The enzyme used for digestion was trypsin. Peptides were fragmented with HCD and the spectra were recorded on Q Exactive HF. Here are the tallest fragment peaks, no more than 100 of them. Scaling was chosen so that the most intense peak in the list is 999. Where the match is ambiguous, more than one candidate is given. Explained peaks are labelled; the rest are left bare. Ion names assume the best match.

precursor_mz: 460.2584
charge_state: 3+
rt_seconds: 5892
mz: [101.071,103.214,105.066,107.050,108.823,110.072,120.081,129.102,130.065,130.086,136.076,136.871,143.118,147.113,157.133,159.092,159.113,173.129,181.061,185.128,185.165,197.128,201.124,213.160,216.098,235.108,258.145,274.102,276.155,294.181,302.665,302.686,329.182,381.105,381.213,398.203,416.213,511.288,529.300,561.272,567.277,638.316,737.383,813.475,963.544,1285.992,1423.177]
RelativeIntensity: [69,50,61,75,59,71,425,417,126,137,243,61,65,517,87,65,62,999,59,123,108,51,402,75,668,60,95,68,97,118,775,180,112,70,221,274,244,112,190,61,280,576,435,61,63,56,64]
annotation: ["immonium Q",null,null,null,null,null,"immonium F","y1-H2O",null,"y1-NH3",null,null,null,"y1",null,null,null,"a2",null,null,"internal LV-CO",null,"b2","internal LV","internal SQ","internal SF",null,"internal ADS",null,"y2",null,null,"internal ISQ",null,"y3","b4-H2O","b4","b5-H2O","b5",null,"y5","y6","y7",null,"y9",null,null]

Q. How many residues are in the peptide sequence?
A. Residues: 13.

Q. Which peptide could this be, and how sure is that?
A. SISQILVAADSFK
Estimated confidence: 99%
Alternatives: -

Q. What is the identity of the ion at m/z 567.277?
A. The m/z 567.277 peak is y5, meaning the last 5 residues (ADSFK), charge 1+.